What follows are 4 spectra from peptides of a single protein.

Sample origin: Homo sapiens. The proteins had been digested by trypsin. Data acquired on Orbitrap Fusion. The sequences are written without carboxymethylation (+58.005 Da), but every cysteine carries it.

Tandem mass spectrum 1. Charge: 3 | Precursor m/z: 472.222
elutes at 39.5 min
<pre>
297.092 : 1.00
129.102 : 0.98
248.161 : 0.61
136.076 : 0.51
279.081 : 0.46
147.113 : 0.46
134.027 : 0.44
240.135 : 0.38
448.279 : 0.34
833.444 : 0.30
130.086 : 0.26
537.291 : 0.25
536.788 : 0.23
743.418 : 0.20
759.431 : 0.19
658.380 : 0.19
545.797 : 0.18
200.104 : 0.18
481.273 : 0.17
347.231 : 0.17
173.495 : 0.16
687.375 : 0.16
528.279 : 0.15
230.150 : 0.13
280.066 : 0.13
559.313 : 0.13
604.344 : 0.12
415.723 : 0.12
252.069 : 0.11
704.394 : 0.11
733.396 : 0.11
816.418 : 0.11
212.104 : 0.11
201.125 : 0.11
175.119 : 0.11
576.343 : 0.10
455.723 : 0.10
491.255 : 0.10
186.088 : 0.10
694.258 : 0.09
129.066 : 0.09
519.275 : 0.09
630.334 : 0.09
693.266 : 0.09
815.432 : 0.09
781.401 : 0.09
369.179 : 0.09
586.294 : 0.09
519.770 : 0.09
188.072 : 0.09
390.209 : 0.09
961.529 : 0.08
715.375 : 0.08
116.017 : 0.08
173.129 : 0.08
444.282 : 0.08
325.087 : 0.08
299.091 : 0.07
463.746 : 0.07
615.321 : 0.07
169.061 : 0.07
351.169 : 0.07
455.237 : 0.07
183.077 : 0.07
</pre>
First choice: CYEKEQQTVTK, 0.99
Explained peaks:
297.092 → a2
129.102 → y1-H2O
248.161 → y2
136.076 → immonium Y
147.113 → y1
134.027 → a1
448.279 → y4
833.444 → y7
130.086 → y1-NH3
537.291 → y9-H2O(2+) M+1
536.788 → y9-H2O(2+)
545.797 → y9(2+)
481.273 → y8(2+)
347.231 → y3
687.375 → y6-NH3
230.150 → y2-H2O
559.313 → y5-NH3
704.394 → y6
816.418 → y7-NH3
201.125 → int(TV)
576.343 → y5
693.266 → b5-H2O
815.432 → y7-H2O
961.529 → y8
173.129 → int(TV-CO)
325.087 → b2

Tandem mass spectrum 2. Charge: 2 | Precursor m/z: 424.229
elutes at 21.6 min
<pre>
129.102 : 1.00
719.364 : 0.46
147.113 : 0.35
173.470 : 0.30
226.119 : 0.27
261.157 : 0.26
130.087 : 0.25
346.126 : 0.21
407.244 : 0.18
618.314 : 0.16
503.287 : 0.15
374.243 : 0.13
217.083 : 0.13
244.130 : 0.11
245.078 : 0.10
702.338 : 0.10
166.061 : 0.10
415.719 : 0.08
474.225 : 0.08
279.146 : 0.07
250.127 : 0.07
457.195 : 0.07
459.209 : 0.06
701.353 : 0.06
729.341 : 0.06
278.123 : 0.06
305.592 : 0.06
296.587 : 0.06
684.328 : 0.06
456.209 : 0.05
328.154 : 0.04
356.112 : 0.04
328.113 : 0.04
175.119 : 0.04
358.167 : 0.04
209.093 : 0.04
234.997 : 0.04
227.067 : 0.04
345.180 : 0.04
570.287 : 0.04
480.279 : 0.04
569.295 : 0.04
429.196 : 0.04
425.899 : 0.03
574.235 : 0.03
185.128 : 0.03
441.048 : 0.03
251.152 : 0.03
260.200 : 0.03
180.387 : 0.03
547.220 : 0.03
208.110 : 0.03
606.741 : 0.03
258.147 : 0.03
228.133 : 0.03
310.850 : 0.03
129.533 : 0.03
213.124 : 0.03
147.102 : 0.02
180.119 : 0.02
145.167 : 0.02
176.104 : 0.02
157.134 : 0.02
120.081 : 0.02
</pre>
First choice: KTDELNK, 0.99
Explained peaks:
129.102 → y1-H2O
719.364 → y6
147.113 → y1
261.157 → y2
130.087 → y1-NH3
346.126 → int(TDE)
618.314 → y5
503.287 → y4
374.243 → y3
217.083 → int(TD)
244.130 → y2-NH3
245.078 → int(DE)
702.338 → y6-NH3
415.719 → prec-NH3(2+)
474.225 → b4
457.195 → b4-NH3
459.209 → int(TDEL)
701.353 → b6
684.328 → b6-NH3
456.209 → b4-H2O
328.154 → b3-NH3
358.167 → int(DEL)
227.067 → int(DE-H2O)
345.180 → b3
570.287 → b5-NH3
569.295 → b5-H2O
213.124 → b2-NH3

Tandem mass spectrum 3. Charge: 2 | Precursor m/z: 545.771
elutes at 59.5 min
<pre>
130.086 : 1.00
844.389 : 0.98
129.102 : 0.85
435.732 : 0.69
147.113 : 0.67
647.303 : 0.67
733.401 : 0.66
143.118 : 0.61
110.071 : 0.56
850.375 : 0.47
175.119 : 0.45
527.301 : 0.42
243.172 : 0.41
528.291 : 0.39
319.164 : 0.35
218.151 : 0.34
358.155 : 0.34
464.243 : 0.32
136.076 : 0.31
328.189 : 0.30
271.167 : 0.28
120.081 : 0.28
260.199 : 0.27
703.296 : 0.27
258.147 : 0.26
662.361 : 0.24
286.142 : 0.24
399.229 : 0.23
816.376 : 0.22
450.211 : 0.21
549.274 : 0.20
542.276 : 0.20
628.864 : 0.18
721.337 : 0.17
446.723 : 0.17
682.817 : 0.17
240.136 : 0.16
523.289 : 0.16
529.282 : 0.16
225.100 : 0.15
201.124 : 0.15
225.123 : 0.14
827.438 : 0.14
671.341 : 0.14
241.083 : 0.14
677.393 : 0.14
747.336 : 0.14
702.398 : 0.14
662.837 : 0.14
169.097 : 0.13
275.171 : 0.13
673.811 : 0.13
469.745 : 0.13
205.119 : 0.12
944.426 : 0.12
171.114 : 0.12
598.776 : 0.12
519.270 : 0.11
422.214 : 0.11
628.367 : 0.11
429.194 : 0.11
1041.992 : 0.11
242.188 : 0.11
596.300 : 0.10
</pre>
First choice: YGHALCLQK, 0.99
Explained peaks:
130.086 → y1-NH3
129.102 → y1-H2O
435.732 → y7(2+)
147.113 → y1
733.401 → y6
110.071 → immonium H
358.155 → b3
464.243 → y8(2+)
136.076 → immonium Y
703.296 → b6
258.147 → y2-NH3
662.361 → y5
816.376 → b7
549.274 → y4
542.276 → b5
275.171 → y2
944.426 → b8
429.194 → b4

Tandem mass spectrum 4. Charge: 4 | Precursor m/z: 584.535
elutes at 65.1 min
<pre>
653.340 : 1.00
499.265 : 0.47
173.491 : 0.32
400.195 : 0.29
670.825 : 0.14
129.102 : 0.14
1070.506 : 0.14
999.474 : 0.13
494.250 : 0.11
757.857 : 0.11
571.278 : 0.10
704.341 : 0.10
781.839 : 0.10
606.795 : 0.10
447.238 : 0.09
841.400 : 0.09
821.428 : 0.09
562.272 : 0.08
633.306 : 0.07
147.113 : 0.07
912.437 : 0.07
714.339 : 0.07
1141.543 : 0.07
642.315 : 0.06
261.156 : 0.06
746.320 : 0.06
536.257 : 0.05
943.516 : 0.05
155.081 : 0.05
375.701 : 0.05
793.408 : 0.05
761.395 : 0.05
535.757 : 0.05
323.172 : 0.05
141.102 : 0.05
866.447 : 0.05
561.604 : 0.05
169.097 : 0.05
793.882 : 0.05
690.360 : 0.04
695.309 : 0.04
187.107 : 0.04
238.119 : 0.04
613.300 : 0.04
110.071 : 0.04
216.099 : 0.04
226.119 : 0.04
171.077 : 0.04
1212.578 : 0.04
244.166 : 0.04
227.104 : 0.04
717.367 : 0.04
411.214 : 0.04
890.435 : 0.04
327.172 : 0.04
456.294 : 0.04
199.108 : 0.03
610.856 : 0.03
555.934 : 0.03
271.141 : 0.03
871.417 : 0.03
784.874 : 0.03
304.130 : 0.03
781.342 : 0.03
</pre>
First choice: RQDVPGPASSGAAAASAHAADWNK, 0.99
Explained peaks:
653.340 → b6
499.265 → b4
400.195 → b3
670.825 → y14(2+)
129.102 → y1-H2O
1070.506 → y10
999.474 → y9
757.857 → y16(2+)
571.278 → y11(2+)
704.341 → y6
606.795 → y12(2+)
447.238 → y3
841.400 → y7
821.428 → b8
562.272 → y4
633.306 → y5
147.113 → y1
912.437 → y8
714.339 → y15(2+)
1141.543 → y11
642.315 → y13(2+)
261.156 → y2
536.257 → y10(2+) M+1
155.081 → int(PG)
375.701 → b7(2+)
535.757 → y10(2+)
323.172 → int(PGPA)
141.102 → int(PA-CO)
561.604 → y18(3+)
169.097 → int(PA)
110.071 → immonium H
216.099 → int(SGA)
226.119 → int(GPA)
1212.578 → y12
411.214 → b8(2+)
327.172 → b6(2+)
271.141 → int(GAAA)

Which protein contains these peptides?
Uveal autoantigen with coiled-coil domains and ankyrin repeats (UACA, Q9BZF9).

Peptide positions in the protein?
RQDVPGPASSGAAAASAHAADWNK (10-33), YGHALCLQK (111-119), KTDELNK (1064-1070), CYEKEQQTVTK (1141-1151).

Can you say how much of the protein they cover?
4% of the protein: 51 of 1416 residues.